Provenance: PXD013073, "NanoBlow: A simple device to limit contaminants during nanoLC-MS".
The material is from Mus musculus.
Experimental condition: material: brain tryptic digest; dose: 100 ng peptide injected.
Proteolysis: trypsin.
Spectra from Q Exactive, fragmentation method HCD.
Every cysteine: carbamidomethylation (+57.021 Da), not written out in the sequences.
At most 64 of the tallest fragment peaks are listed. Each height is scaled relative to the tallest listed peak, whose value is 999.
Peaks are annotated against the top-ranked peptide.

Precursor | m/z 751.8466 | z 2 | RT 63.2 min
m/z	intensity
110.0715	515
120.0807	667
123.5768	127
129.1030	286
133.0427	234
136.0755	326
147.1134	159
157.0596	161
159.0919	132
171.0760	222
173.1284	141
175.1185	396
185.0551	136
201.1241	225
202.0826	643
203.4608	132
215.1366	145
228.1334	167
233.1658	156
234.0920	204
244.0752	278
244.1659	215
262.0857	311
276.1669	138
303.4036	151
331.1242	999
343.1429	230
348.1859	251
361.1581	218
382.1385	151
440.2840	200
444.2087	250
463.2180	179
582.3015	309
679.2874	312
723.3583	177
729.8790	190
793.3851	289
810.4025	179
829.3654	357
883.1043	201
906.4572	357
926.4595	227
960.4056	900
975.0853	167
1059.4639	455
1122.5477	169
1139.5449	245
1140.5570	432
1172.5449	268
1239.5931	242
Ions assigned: {"b3": 331.1242, "y7": 960.4056, "F immonium": 120.0807, "b2": 202.0826, "y8": 1059.4639, "y1": 175.1185, "y6": 829.3654, "Y immonium": 136.0755, "y4": 582.3015, "b4": 444.2087, "C(cam) immonium": 133.0427, "b2-NH3": 185.0551}
Possible sequences: {"SNELVMSCPYFR": "very high, 99%"}
PTMs: only the fixed ones
Molecular formula: C65H99N17O20S2
Share of listed intensity explained: 40%
Bond coverage: 7 of 11
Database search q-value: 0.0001
Protein: Signal-induced proliferation-associated 1-like protein 1 (Sipa1l1, Q8C0T5)
Neutral mass: 1501.679 Da